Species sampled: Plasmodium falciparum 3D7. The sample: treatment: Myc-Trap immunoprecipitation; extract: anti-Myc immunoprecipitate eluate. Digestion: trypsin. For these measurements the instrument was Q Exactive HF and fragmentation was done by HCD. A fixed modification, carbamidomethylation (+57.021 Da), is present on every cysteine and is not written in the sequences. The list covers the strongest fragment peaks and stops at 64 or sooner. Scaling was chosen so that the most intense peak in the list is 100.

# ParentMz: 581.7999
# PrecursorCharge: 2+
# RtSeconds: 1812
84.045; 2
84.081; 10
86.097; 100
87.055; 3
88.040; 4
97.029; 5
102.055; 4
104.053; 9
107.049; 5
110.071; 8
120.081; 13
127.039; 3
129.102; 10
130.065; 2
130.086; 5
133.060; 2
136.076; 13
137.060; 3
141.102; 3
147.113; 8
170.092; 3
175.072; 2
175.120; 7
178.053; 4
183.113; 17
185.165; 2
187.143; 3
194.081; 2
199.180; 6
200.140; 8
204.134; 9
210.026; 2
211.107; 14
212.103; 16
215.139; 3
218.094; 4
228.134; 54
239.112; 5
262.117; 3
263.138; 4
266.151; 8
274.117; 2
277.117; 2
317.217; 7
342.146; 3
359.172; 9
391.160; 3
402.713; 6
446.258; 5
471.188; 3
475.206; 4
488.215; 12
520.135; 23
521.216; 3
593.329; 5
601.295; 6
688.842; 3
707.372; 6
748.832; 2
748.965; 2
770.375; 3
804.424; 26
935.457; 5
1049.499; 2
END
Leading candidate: LNMPNFELGK
Chance of being right: 99%
Formula: C52H83N13O15S
Monoisotopic mass: 1161.5852 Da
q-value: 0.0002
Species: Plasmodium falciparum
Observed mass: 1161.585 Da
Explained peaks:
84.045  Imm-E-H2O
84.081  Imm-K-NH3
86.097  Imm-L/I
87.055  Imm-N
102.055  Imm-E
104.053  Imm-M
120.081  Imm-F
129.102  y1-H2O
130.086  y1-NH3
147.113  y1
200.140  a2
204.134  y2
211.107  b2-NH3
212.103  internal PN
228.134  b2
262.117  internal NF
277.117  internal FE
317.217  y3
342.146  b3-NH3
359.172  b3
391.160  internal NFE
402.713  y7^2
446.258  y4
488.215  internal PNFE
593.329  y5
601.295  internal PNFEL
707.372  y6
804.424  y7
935.457  y8
1049.499  y9